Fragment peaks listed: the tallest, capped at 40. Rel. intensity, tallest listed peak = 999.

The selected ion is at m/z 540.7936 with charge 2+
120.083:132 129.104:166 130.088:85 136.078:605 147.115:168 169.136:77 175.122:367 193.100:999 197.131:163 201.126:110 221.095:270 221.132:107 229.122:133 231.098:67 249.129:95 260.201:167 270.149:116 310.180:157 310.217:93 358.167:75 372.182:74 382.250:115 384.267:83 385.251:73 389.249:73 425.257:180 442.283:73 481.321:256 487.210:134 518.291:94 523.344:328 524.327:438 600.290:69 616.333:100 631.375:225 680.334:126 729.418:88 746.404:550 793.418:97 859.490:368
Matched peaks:
175.122 y(1) +R
680.334 y(5)
793.418 y(6) +I
270.149 b(3)-H2O
Assignment: SSIINLM[Oxidation]MR (outside chance, 30%) / SSIINLMM[Oxidation]R (outside chance, 20%) / ISLSNLYDR (outside chance, 5%)

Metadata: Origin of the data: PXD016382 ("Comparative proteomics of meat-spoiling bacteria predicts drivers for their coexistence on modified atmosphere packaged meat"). Sample conditions: material: bacterial cells; medium: meat simulation medium; time: exponential growth phase. The sample was digested using trypsin. Which instrument and fragmentation? Q Exactive HF-X and HCD.